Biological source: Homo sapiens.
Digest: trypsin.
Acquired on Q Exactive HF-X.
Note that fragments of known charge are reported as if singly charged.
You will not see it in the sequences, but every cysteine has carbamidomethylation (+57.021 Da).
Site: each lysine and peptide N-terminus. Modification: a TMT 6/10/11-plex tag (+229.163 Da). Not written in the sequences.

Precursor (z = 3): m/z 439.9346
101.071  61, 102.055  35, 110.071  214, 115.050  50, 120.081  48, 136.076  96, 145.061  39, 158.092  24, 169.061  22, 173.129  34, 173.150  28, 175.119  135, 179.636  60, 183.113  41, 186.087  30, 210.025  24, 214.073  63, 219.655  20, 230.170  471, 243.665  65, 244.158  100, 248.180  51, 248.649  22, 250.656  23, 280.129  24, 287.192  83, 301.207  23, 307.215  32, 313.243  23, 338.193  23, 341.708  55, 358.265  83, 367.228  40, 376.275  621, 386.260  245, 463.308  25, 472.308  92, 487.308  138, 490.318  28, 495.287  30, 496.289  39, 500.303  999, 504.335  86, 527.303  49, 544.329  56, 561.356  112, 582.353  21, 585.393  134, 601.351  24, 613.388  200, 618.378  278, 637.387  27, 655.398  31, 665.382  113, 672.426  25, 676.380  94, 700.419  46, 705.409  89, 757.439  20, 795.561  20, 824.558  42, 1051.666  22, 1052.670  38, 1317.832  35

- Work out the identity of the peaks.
  y(1): 376.275
y(2): 504.335
y(3): 561.356
y(4): 618.378
y(5): 705.409
b(1): 287.192
b(2): 386.260
b(3): 500.303
b(4): 613.388
b(5): 700.419
b(6): 757.439
y(2)-17: 487.308
y(2)-17(2+): 244.158
y(3)-17: 544.329
y(4)-17: 601.351
a(2): 358.265
a(3): 472.308
a(4): 585.393
a(5): 672.426
int GG: 115.050
int SG: 145.061
int GQ-28: 158.092
int GQ: 186.087
immonium Q: 101.071
cleaved tag: 230.170

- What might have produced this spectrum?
  1. GVNLSGGQK, 99%

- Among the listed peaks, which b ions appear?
  b1, b2, b3, b4, b5 and b6.

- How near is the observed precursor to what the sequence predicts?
  We calculate m/z 439.9345, so the error is +0.1 ppm.

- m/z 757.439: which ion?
  The ion observed at m/z 757.439 is b(6). It represents the first 6 residues (GVNLSG), charge 1+.